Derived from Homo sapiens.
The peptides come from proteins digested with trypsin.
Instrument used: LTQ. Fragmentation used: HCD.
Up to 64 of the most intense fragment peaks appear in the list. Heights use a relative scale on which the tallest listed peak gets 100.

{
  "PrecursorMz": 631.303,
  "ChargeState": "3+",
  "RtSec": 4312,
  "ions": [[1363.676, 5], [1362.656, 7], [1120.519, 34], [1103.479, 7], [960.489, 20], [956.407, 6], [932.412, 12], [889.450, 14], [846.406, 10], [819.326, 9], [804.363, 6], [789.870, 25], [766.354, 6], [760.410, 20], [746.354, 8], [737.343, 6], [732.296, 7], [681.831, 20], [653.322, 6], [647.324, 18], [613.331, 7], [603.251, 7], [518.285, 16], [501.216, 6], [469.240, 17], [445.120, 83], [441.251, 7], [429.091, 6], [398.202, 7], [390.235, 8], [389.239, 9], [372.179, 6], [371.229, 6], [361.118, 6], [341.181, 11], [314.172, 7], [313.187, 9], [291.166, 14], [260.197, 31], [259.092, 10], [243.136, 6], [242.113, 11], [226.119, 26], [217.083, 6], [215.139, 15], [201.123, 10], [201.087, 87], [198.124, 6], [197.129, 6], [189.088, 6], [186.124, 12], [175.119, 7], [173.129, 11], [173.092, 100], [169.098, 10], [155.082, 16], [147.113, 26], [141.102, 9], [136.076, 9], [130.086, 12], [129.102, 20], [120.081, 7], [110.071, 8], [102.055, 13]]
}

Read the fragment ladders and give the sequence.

The precursor appears at m/z 631.303 with charge 3+; its neutral mass is 1890.887 Da.

Take water plus a proton (19.018) as the start and read the y series from the C-terminus:
y1 147.113: +128.095 = K
y2 260.197: +113.084 = L/I
y3 389.239: +129.042 = E
y4 518.285: +129.046 = E
y5 647.324: +129.039 = E
y6 760.410: +113.086 = L/I
y7 889.450: +129.040 = E
y8 960.489: +71.039 = A
y9 1120.519: +160.030 = C(+57.02)
y11 1362.656: +242.137 = tentatively E + L/I, or K + N, order unknown
Last y ion to whole peptide (MH+): 529.24 = a gap that this step does not resolve

b ions: N-terminus first, starting mass one proton (1.007):
b2 201.087: +200.080 = tentatively A + E, order unknown
b3 314.172: +113.085 = L/I
b 932.412: +618.240 = a gap that this step does not resolve

Given the precursor mass, the b ion at 314.172 and the y ion at 1362.656 break bonds that are 216.07 apart: tentatively D + T, or E + S, order unknown

What the steps support is [200.080 Da]L[216.07 Da][242.137 Da]C(+57.02)AELEEELK; they leave the rest open. Mass does not tell L from I, so L stands for either.

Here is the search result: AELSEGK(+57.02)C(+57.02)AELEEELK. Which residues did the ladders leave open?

The gap of 200.080 is AE, calculated 200.080.
The gap of 216.07 is SE, calculated 216.075.
The gap of 242.137 is GK(+57.02), calculated 242.138.
The peptide's calculated mass is 1890.888 Da.

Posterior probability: 90%
Peak identities:
- 173.092: a2
- 201.087: b2
- 1120.519: y9
- 260.197: y2
- 147.113: y1
- 789.870: y13^2
- 129.102: y1-H2O
- 681.831: y11^2
- 960.489: y8
- 760.410: y6
- 647.324: y5
- 518.285: y4
- 215.139: int EL-CO
- 889.450: y7
- 102.055: imm E
- 932.412: b8
- 130.086: y1-NH3
- 173.129: int LS-CO
- 846.406: y14^2
- 201.123: int LS
- 259.092: int EE
- 389.239: y3
- 746.354: y12^2
- 1362.656: y11
- 314.172: b3
- 653.322: y10^2
- 217.083: int SE
- 371.229: y3-H2O
- 189.088: int SE-CO
- 361.118: int C(+57.02)AE
- 501.216: int ELEE
- 243.136: int EL
- 372.179: int ELE
- 737.343: y12-H2O^2